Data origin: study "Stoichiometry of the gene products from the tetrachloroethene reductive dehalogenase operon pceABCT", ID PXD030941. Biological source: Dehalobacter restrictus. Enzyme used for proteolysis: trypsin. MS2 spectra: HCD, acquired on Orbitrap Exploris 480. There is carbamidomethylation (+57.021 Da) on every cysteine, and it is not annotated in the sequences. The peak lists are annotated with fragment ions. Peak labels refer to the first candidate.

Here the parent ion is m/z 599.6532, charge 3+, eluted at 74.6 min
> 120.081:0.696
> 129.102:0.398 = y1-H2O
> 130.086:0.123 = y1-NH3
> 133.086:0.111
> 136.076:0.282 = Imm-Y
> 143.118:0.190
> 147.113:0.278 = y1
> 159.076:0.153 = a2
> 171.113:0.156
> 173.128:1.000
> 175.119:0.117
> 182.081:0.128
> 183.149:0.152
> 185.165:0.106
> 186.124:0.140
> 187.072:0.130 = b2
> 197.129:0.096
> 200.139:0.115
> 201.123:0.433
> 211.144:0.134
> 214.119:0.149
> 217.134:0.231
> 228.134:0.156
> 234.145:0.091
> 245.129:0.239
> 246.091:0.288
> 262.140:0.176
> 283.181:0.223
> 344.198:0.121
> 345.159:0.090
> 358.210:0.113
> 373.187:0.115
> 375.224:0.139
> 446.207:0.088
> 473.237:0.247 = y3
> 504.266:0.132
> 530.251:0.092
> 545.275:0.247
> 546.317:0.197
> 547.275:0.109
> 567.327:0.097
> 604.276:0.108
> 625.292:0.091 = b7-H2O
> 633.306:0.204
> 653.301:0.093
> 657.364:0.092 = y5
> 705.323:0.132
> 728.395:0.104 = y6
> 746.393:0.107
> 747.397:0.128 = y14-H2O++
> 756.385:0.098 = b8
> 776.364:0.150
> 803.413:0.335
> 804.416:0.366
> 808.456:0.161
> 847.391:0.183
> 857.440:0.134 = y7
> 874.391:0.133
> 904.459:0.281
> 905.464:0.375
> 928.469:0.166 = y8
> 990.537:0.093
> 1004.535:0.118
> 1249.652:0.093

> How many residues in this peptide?
It contains 17 residues.

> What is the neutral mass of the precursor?
1795.938 Da, where the mass equals 3 times (m/z − 1.00728).

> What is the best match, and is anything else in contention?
{"DAVQASALLAEAALYYK": 0.99}

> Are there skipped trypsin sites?
The peptide contains none.

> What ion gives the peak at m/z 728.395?
m/z 728.395 is due to y6, that is, the last 6 residues (AALYYK), charge 1+.